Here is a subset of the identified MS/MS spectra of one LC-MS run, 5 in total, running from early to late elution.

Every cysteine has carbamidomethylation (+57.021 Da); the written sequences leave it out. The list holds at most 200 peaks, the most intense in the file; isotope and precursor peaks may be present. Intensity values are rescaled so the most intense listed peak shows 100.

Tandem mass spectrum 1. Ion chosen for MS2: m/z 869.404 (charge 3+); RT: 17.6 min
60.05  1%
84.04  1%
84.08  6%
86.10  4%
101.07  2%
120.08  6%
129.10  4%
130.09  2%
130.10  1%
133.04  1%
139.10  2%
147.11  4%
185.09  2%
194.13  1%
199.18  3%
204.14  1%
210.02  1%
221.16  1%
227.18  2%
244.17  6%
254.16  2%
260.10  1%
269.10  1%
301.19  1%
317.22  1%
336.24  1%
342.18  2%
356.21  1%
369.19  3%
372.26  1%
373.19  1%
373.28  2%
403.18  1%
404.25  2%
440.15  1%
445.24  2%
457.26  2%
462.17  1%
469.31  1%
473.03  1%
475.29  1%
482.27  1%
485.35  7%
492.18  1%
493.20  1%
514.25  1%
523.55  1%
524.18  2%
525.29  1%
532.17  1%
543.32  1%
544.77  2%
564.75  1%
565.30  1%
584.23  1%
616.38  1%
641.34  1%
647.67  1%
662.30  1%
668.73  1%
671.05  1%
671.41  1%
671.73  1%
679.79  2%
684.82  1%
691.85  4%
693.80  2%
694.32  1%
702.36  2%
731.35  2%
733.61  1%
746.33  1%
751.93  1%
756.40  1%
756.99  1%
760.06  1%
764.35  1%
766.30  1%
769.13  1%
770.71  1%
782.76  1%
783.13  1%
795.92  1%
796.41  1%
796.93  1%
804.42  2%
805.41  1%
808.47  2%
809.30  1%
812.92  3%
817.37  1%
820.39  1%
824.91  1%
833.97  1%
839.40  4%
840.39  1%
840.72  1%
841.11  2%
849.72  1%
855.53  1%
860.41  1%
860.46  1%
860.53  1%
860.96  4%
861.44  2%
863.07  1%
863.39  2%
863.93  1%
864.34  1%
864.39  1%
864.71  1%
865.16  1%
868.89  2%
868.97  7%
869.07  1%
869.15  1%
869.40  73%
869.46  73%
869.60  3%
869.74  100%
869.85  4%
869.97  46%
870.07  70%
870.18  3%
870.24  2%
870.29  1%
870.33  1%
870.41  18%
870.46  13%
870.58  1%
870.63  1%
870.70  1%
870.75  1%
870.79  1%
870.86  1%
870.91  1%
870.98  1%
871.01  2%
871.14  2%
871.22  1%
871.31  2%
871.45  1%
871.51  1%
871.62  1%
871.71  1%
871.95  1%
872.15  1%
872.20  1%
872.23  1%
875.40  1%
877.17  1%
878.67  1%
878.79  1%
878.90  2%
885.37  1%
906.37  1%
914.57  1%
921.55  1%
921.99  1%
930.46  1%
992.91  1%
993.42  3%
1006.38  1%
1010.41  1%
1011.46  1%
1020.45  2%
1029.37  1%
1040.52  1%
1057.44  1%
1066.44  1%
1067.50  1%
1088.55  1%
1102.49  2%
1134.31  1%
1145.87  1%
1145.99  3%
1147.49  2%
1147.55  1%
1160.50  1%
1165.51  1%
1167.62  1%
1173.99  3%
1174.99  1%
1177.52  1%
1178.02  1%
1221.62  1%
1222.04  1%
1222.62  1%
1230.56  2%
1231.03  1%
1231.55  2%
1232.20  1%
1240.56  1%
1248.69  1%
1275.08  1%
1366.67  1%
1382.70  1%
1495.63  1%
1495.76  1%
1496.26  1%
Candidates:
  RPDRGEEQCQENQELDFASGLK (90%)
Mods: only the fixed ones; Chemical formula: C106H168N34O41S; Explained intensity: 45%; Species: Equus caballus; Order not fixed by the main ion series: G5-E7, Q8-C9, Q10-E11, N12-D16
Ion assignments:
m/z 147.11: y1
m/z 317.22: y3
m/z 404.25: y4
m/z 475.29: y5
m/z 1221.62: y11
m/z 817.37: y21^3
m/z 254.16: b2
m/z 369.19: b3
m/z 525.29: b4
m/z 840.39: b7
m/z 564.75: b9^2
m/z 992.91: b16^2
m/z 1066.44: b17^2
m/z 1173.99: b20^2
m/z 1230.56: b21^2
m/z 130.09: y1-17
m/z 731.35: y13-17^2
m/z 875.40: y15-17^2
m/z 694.32: b6-17
m/z 1057.44: b17-18^2
m/z 1222.04: b21-17^2
m/z 863.39: p-18^3
m/z 869.40: p^3
m/z 84.08: Imm-K-17
m/z 86.10: Imm-L/I
m/z 101.07: Imm-Q
m/z 120.08: Imm-F
m/z 869.74: p^3 M+1
m/z 870.07: p^3 M+2
m/z 993.42: b16^2 M+1
m/z 1222.62: y11 M+1

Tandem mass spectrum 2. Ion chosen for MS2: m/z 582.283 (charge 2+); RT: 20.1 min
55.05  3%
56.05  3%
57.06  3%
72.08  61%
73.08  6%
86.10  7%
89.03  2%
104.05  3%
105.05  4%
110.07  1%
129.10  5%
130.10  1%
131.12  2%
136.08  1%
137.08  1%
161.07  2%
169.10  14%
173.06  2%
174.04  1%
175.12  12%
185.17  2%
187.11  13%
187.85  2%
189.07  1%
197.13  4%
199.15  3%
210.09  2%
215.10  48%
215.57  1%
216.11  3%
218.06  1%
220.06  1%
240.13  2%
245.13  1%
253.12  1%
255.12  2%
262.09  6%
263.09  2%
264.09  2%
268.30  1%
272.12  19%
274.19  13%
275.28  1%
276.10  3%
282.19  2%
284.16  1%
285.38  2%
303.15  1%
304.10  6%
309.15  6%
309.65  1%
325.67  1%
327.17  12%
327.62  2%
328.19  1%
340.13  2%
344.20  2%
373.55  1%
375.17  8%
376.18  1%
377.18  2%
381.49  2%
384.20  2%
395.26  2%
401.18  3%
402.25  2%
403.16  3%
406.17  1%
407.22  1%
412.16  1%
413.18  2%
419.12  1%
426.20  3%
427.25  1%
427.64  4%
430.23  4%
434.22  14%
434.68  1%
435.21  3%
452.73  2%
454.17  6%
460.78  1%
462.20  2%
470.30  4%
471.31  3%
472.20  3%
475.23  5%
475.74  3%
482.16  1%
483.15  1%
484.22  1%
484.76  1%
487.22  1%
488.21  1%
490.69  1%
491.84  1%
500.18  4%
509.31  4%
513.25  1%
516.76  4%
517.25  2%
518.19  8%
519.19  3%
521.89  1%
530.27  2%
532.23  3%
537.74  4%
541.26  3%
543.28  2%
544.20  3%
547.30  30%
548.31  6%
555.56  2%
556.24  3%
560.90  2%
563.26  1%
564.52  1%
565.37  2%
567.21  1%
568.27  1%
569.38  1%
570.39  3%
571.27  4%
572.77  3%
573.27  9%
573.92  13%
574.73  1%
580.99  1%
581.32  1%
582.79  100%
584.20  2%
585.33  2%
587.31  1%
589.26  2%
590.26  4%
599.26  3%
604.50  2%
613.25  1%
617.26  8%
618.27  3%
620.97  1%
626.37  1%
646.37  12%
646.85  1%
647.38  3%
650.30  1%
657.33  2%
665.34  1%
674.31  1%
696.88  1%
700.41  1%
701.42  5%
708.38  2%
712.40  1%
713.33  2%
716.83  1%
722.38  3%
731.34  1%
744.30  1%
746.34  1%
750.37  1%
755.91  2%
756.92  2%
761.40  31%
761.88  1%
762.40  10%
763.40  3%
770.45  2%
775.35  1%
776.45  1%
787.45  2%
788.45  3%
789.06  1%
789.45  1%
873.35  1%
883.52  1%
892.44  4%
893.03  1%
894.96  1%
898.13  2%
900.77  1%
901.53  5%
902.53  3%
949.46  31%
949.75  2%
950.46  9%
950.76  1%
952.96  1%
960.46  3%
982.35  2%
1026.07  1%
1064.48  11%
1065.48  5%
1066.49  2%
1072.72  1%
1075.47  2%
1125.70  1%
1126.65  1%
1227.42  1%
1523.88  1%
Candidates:
  VDGMDVLCVR (99%)
Mods: only the fixed ones; Chemical formula: C47H82N14O16S2; Explained intensity: 48%; Species: Equus caballus; Order not fixed by the main ion series: none
Ion assignments:
m/z 175.12: y1
m/z 274.19: y2
m/z 434.22: y3
m/z 547.30: y4
m/z 646.37: y5
m/z 761.40: y6
m/z 892.44: y7
m/z 949.46: y8
m/z 475.23: y8^2
m/z 1064.48: y9
m/z 215.10: b2
m/z 272.12: b3
m/z 403.16: b4
m/z 518.19: b5
m/z 617.26: b6
m/z 530.27: y4-17
m/z 500.18: b5-18
m/z 187.11: a2
m/z 375.17: a4
m/z 573.27: p-18^2
m/z 304.10: DGM internal
m/z 419.12: DGMD internal
m/z 72.08: Imm-V
m/z 86.10: Imm-L/I
m/z 104.05: Imm-M
m/z 73.08: Imm-V M+1
m/z 216.11: b2 M+1
m/z 519.19: b5 M+1
m/z 548.31: y4 M+1
m/z 618.27: b6 M+1
m/z 647.38: y5 M+1
m/z 762.40: y6 M+1
m/z 950.46: y8 M+1

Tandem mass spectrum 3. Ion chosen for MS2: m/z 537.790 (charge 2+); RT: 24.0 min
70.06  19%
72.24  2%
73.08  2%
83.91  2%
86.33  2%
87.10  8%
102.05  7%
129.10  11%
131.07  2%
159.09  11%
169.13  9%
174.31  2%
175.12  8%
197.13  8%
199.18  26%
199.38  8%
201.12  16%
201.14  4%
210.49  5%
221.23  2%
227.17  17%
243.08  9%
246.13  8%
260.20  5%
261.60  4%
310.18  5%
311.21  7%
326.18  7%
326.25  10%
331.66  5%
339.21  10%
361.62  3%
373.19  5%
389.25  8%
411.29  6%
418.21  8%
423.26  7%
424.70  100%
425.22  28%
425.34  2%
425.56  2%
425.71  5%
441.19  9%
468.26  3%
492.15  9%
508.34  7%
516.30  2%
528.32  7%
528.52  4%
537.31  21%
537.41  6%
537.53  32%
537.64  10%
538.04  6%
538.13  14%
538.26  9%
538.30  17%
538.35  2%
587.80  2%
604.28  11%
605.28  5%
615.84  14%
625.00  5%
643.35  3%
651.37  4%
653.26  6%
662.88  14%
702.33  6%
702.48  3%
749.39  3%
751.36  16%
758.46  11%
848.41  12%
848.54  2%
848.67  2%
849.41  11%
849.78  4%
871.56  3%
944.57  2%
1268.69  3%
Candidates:
  LLPFWNER (99%)
Mods: none; Chemical formula: C52H75N13O12; Explained intensity: 35%; Order not fixed by the main ion series: N6-E7
Ion assignments:
m/z 175.12: y1
m/z 418.21: y3
m/z 604.28: y4
m/z 751.36: y5
m/z 848.41: y6
m/z 424.70: y6^2
m/z 227.17: b2
m/z 199.18: a2
m/z 70.06: Imm-P
m/z 102.05: Imm-E
m/z 159.09: Imm-W
m/z 605.28: y4 M+1
m/z 849.41: y6 M+1

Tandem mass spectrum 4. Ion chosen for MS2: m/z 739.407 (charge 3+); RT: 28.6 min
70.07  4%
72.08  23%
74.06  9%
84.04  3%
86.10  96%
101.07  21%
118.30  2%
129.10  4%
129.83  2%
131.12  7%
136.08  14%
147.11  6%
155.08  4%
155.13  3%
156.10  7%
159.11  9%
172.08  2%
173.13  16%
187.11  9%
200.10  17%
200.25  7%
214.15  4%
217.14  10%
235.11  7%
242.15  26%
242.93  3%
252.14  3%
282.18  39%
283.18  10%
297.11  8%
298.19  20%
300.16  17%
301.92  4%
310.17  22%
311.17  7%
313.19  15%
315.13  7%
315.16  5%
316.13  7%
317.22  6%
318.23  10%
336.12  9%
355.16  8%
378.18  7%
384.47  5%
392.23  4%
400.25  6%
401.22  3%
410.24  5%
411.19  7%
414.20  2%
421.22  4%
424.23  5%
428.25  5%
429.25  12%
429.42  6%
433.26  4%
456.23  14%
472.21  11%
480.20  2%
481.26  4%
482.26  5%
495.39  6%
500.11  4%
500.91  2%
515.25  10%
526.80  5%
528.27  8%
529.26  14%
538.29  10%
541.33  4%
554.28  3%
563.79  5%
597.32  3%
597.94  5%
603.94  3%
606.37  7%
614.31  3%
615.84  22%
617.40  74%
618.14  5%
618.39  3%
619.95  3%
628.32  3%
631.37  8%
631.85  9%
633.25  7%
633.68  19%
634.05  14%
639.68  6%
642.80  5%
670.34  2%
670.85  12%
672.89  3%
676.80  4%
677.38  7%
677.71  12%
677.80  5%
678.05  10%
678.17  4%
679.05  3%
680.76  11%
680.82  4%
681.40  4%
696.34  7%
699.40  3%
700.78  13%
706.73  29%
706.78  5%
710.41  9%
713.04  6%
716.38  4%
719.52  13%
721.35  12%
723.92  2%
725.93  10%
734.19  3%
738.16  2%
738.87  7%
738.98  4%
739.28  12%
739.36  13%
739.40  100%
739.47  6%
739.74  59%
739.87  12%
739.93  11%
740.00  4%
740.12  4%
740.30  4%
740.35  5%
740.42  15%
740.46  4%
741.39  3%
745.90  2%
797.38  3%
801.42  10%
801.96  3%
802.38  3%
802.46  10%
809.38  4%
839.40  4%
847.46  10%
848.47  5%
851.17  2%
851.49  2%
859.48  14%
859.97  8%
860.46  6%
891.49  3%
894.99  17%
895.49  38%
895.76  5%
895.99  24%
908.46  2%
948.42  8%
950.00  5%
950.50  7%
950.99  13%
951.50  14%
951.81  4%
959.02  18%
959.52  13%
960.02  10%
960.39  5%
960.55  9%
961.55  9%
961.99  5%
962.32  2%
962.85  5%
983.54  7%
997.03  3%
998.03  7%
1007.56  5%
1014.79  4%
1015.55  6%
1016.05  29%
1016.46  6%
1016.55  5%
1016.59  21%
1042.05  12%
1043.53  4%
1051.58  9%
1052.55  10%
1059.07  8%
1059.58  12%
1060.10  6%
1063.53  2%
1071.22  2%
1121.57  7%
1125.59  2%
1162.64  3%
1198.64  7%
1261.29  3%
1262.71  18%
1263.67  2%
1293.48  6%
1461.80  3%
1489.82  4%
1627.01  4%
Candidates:
  VSLQADIEVTSILHISSIYK (99%)
Mods: none; Chemical formula: C100H166N24O32; Explained intensity: 30%; Species: Equus caballus; Order not fixed by the main ion series: E8-V9, T10-I12, S16-I18
Ion assignments:
m/z 147.11: y1
m/z 74.06: y1^2
m/z 310.17: y2
m/z 597.32: y5
m/z 710.41: y6
m/z 847.46: y7
m/z 424.23: y7^2
m/z 960.55: y8
m/z 631.37: y11^2
m/z 1489.82: y13
m/z 801.96: y14^2
m/z 859.48: y15^2
m/z 894.99: y16^2
m/z 959.02: y17^2
m/z 639.68: y17^3
m/z 1015.55: y18^2
m/z 677.38: y18^3
m/z 1059.07: y19^2
m/z 187.11: b2
m/z 428.25: b4
m/z 614.31: b6
m/z 129.10: y1-18
m/z 950.00: y17-18^2
m/z 950.50: y17-17^2
m/z 282.18: b3-18
m/z 410.24: b4-18
m/z 482.26: b5-17
m/z 839.40: b8-17
m/z 1125.59: b11-18
m/z 159.11: a2
m/z 400.25: a4
m/z 300.16: ADI internal
m/z 313.19: LQA internal
m/z 315.13: QAD internal
m/z 72.08: Imm-V
m/z 84.04: Imm-E-18
m/z 86.10: Imm-L/I
m/z 101.07: Imm-Q
m/z 136.08: Imm-Y
m/z 283.18: b3-18 M+1
m/z 677.71: y18^3 M+1
m/z 678.05: y18^3 M+2
m/z 950.99: y17-17^2 M+1
m/z 951.50: y17-17^2 M+2
m/z 959.52: y17^2 M+1
m/z 960.02: y17^2 M+2
m/z 961.55: y8 M+1

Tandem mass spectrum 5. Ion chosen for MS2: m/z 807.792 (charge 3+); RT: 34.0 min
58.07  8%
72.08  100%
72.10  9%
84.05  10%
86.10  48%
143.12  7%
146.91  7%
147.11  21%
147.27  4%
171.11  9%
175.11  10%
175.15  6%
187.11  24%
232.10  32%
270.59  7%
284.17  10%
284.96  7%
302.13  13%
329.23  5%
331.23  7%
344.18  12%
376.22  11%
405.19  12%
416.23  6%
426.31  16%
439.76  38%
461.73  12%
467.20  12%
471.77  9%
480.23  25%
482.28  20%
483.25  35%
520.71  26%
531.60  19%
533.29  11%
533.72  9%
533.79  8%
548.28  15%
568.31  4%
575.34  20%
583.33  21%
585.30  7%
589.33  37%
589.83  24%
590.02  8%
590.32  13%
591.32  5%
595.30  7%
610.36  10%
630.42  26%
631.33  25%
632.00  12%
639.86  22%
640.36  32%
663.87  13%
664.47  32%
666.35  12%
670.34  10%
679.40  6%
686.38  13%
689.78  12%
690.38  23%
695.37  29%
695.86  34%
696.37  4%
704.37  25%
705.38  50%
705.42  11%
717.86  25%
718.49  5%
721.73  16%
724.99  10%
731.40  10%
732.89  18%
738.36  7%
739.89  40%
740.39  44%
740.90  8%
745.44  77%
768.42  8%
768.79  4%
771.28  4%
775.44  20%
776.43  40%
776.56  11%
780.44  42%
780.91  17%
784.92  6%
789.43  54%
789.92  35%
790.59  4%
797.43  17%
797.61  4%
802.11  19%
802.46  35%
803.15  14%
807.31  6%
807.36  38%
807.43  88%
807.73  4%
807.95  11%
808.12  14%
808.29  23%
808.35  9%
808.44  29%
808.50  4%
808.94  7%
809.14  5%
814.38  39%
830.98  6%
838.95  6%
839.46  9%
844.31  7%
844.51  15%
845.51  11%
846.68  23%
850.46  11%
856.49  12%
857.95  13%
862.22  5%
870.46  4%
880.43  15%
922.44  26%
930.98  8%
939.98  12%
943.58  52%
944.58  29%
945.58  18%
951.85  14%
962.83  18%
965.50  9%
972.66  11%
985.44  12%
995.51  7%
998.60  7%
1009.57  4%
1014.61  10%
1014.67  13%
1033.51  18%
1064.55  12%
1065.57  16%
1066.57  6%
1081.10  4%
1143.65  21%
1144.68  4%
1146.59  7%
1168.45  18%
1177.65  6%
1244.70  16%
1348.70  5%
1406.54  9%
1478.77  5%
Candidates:
  TKVHAELADVLTEAVVDSVLAIK (99%)
Mods: none; Chemical formula: C108H185N27O35; Explained intensity: 40%; Order not fixed by the main ion series: T1-E6, L7-A8, V19-L20, A21-I22
Ion assignments:
m/z 147.11: y1
m/z 331.23: y3
m/z 630.42: y6
m/z 745.44: y7
m/z 844.51: y8
m/z 943.58: y9
m/z 1014.61: y10
m/z 1143.65: y11
m/z 1244.70: y12
m/z 679.40: y13^2
m/z 666.35: b6
m/z 850.46: b8
m/z 965.50: b9
m/z 483.25: b9^2
m/z 1064.55: b10
m/z 1177.65: b11
m/z 589.33: b11^2
m/z 639.86: b12^2
m/z 704.37: b13^2
m/z 1478.77: b14
m/z 739.89: b14^2
m/z 789.43: b15^2
m/z 838.95: b16^2
m/z 939.98: b18^2
m/z 426.31: y4-18
m/z 631.33: b12-17^2
m/z 695.37: b13-18^2
m/z 695.86: b13-17^2
m/z 780.44: b15-18^2
m/z 780.91: b15-17^2
m/z 930.98: b18-18^2
m/z 802.11: p-17^3
m/z 302.13: TEA internal
m/z 344.18: LTE internal
m/z 72.08: Imm-V
m/z 86.10: Imm-L/I
m/z 640.36: b12^2 M+1
m/z 696.37: b13-17^2 M+1
m/z 740.39: b14^2 M+1
m/z 740.90: b14^2 M+2
m/z 845.51: y8 M+1
m/z 944.58: y9 M+1
m/z 945.58: y9 M+2

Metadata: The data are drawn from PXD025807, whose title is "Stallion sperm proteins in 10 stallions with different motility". Species: Equus caballus. Sperm proteins digested with trypsin; peptides separated on an AdvanceBio Peptide Mapping C18 column (65 min acetonitrile gradient) and analysed on an Agilent Q-TOF in positive ESI with auto MS/MS, label-free. The sample: material: spermatozoa; method: reversed-phase UHPLC, positive ESI, Q-TOF, auto MS/MS, label-free. The protein sample was treated with trypsin for digestion. The data were collected using CID fragmentation.